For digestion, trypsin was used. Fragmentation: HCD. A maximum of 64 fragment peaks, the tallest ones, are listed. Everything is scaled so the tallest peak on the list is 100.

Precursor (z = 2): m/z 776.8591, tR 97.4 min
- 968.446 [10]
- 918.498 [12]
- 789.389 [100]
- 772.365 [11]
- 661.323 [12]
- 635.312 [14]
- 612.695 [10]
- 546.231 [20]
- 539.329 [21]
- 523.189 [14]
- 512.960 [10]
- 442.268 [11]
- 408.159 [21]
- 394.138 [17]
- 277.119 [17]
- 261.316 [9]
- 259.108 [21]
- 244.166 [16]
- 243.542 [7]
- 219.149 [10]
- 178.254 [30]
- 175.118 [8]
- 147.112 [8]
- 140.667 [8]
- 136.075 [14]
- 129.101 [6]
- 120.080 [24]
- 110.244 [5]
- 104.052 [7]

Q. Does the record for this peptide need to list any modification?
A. Yes, it has acetylation on the N-terminus.

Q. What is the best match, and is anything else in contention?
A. [Acetyl]-SFMDQIPGGGNYPK, very high

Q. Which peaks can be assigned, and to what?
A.
m/z 147.112: y1
m/z 244.166: y2
m/z 635.312: y6
m/z 789.389: y8
m/z 277.119: b2
m/z 408.159: b3
m/z 523.189: b4
m/z 129.101: y1-18
m/z 772.365: y8-17
m/z 259.108: b2-18
m/z 546.231: int PGGGNY
m/z 104.052: immonium M
m/z 120.080: immonium F
m/z 136.075: immonium Y

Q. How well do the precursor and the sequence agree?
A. Using the theoretical m/z of 776.8587, one obtains an error of +0.6 ppm.

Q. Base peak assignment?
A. The signal at m/z 789.389 corresponds to y8, namely the last 8 residues (PGGGNYPK), charge 1+.